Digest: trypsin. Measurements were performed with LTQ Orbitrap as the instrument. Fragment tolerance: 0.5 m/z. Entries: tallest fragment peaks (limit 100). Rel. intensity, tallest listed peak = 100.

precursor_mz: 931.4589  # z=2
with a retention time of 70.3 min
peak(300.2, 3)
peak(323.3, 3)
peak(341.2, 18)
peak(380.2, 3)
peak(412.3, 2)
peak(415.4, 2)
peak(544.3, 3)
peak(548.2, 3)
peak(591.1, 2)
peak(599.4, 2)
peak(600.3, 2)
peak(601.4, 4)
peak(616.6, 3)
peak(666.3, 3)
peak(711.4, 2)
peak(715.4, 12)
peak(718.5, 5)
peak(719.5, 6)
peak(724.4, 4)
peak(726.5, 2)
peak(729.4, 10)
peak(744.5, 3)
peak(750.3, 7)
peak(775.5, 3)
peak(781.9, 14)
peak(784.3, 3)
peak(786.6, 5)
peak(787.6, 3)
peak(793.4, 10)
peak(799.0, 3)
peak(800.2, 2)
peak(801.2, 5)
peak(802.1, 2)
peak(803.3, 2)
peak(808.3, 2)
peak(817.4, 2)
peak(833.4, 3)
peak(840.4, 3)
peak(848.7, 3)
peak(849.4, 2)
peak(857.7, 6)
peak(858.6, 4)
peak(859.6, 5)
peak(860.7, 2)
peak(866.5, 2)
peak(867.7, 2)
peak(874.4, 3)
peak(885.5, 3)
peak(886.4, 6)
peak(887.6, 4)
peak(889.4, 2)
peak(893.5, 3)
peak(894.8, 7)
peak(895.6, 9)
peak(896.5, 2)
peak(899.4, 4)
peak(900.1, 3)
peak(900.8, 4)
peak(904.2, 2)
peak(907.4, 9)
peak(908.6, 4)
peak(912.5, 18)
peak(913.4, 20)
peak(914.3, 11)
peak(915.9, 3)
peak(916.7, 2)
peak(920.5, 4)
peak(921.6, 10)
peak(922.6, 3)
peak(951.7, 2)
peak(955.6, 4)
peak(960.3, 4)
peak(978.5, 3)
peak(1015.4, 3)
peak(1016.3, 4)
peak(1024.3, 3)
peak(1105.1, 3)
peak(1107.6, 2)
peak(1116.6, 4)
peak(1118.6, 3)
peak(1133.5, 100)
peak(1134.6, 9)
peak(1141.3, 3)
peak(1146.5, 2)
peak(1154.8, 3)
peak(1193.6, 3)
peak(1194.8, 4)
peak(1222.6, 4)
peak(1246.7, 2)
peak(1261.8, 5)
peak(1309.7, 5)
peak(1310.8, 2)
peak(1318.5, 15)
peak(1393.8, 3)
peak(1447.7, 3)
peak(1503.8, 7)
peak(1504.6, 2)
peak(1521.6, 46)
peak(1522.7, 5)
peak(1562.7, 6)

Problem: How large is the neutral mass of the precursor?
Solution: Neutral mass: 1860.903 Da; formula: (m/z − 1.00728) × 2.

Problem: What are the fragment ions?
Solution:
341.2: y3
744.5: y6
907.4: y7
1133.5: y9
1318.5: y11
1447.7: y12
1562.7: y13
781.9: y13++
300.2: b2
544.3: b4
729.4: b6
1118.6: b9
1521.6: b12
323.3: y3-H2O
889.4: y7-H2O
715.4: y12-H2O++
711.4: b6-H2O
808.3: b7-H2O
908.6: y7 13C
1134.6: y9 13C
1522.7: b12 13C

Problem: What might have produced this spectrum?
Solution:
1. WIDEGKPEYQFQPPK (99%)

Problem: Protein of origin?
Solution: ATP-dependent RNA helicase DBP10 (DBP10, Q12389), residues 572 to 586.

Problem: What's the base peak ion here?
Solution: Assignment for m/z 1133.5: y9, i.e. the last 9 residues (PEYQFQPPK), charge 1+.

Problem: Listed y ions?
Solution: y3, y6, y7, y9, y11, y12 and y13.